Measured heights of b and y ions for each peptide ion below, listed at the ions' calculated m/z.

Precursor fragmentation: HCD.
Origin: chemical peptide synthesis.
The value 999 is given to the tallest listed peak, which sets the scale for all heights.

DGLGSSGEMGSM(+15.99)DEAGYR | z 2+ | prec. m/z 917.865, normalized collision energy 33
173.056 128 b2
175.119 414 y1
286.140 446 b3
338.182 223 y2
343.161 351 b4
395.204 786 y3
430.193 159 b5
466.241 850 y4
501.203 85 y9^2
517.225 42 b6
566.724 138 y10^2
574.247 21 b7
595.283 999 y5
659.756 21 y12^2
703.289 191 b8
710.310 691 y6
775.298 74 y15^2
831.840 32 y16^2
857.346 138 y7
944.378 202 y8
1001.399 733 y9
1132.440 946 y10
1261.482 234 y11
1318.504 638 y12
1405.536 468 y13
1492.568 96 y14
1549.589 181 y15

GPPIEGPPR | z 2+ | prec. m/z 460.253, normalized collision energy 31
155.081 250 b2
175.119 20 y1
252.134 80 b3
365.218 10 b4
369.224 50 y3
383.216 40 y7^2
426.246 290 y4
431.743 70 y8^2
494.261 20 b5
555.289 190 y5
668.373 130 y6
765.425 999 y7

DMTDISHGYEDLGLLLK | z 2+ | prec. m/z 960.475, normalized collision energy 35
147.113 789 y1
247.075 519 b2
260.197 999 y2
348.122 220 b3
373.281 440 y3
463.149 629 b4
486.365 110 y4
543.386 280 y5
576.233 170 b5
629.346 470 y11^2
632.743 60 b11^2
656.471 450 y6
663.265 80 b6
672.862 250 y12^2
717.796 140 b13^2
729.404 120 y13^2
771.497 100 y7
774.338 110 b14^2
786.917 70 y14^2
800.324 190 b7
837.441 150 y15^2
857.346 130 b8
900.540 100 y8
902.961 90 y16^2
1020.409 120 b9
1063.603 90 y9
1120.625 549 y10
1149.452 90 b10
1257.684 190 y11
1264.479 250 b11
1344.716 270 y12
1377.563 60 b12
1434.584 330 b13
1547.668 130 b14

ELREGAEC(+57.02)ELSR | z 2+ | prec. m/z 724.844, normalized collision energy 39
175.119 999 y1
243.134 60 b2
262.151 190 y2
375.235 420 y3
399.235 200 b3
473.208 30 b8^2
504.278 40 y4
528.278 60 b4
603.780 30 y10^2
656.336 230 b6
660.322 559 y11^2
664.308 370 y5
785.379 480 b7
793.351 210 y6
864.388 170 y7
921.409 669 y8
945.409 210 b8
1050.452 619 y9
1074.452 430 b9
1274.568 40 b11

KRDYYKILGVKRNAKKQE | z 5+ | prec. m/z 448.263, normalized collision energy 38
148.060 999 y1
200.619 43 b3^2
276.119 87 y2
285.203 43 b2
400.230 174 b3
404.214 130 y3
427.730 174 b6^2
484.272 130 b7^2
501.296 87 y8^2
532.309 130 y4
563.294 87 b4
579.341 217 y10^2
635.883 87 y11^2
692.425 43 y12^2
697.416 87 b17^3
726.357 261 b5
854.452 87 b6

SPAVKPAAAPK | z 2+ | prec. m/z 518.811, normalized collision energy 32
147.113 90 y1
185.092 350 b2
244.166 999 y2
256.129 779 b3
315.203 110 y3
341.716 50 y7^2
355.198 380 b4
361.713 20 b8^2
386.240 30 y4
391.250 20 y8^2
397.232 40 b9^2
426.769 310 y9^2
445.758 30 b10^2
457.277 30 y5
475.295 809 y10^2
483.293 60 b5
554.330 819 y6
580.345 20 b6
651.382 30 b7
682.425 619 y7
722.420 100 b8
781.493 480 y8
793.457 569 b9
852.530 430 y9
949.583 20 y10

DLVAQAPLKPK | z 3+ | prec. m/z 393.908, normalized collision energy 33
147.113 185 y1
229.118 592 b2
244.166 703 y2
291.702 296 y5^2
328.187 74 b3
372.261 296 y3
426.769 111 y8^2
485.345 111 y4
582.397 999 y5
653.434 629 y6
781.493 111 y7
852.530 111 y8

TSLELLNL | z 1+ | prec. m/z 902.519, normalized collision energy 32
189.087 90 b2
246.145 220 y2
302.171 220 b3
431.214 999 b4
544.298 500 b5
657.382 140 b6